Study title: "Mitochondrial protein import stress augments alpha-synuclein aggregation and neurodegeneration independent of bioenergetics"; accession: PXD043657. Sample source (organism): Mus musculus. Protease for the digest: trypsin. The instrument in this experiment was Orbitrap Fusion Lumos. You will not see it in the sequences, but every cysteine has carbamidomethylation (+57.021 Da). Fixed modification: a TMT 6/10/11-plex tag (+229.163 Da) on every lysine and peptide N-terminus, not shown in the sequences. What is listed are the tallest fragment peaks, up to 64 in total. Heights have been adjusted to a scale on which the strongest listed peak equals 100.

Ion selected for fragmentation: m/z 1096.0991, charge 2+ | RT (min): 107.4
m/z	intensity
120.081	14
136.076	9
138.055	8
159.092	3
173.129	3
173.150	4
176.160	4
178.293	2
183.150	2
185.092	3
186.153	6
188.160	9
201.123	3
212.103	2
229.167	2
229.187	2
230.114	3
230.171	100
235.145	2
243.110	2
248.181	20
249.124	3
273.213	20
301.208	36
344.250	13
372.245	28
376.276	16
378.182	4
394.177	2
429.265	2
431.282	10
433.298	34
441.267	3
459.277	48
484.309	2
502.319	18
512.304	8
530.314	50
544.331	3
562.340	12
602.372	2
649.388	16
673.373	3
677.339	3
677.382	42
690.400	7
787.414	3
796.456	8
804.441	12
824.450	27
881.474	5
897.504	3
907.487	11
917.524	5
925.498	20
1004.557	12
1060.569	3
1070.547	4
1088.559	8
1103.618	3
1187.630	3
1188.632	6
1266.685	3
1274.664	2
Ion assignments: 376.276 y1 +K | 433.298 y2 +G | 562.340 y3 +E | 690.400 y4 +Q | 804.441 y5 +N | 917.524 y6 +L | 1004.557 y7 +S | 1103.618 y8 +V | 1266.685 y9 +Y | 301.208 b1 +A | 372.245 b2 +A | 459.277 b3 +S | 530.314 b4 +A | 677.382 b5 +F | 824.450 b6 +F | 925.498 b7 +T | 1088.559 b8 +Y | 1187.630 b9 +V | 1274.664 b10 +S | 544.331 y3-H2O | 673.373 y4-NH3 | 787.414 y5-NH3 | 441.267 b3-H2O | 512.304 b4-H2O | 907.487 b7-H2O | 1070.547 b8-H2O | 273.213 a1 | 344.250 a2 | 431.282 a3 | 502.319 a4 | 649.388 a5 | 796.456 a6 | 897.504 a7 | 1060.569 a8 | 173.129 internal SL-CO | 201.123 internal SL | 212.103 internal ASA-H2O | 230.114 internal ASA | 243.110 internal NQ | 249.124 internal FT | 120.081 imm(F) | 136.076 imm(Y) | 230.171 whole tag
Proposed peptide: AASAFFTYVSLNQEGK (confidence 99%)
PTMs: only the fixed ones
Formula: C95[13C]8H157N21[15N]2O29
Monoisotopic mass: 2190.1727 Da
Share of listed intensity explained: 87%
Cleavages seen: 15 of 15
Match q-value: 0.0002
Source protein: Cytosolic acyl coenzyme A thioester hydrolase (Acot7, Q91V12)
Location: 326-341
Species: Mus musculus
Precursor neutral mass: 2190.184 Da
Residues the ladder does not order: none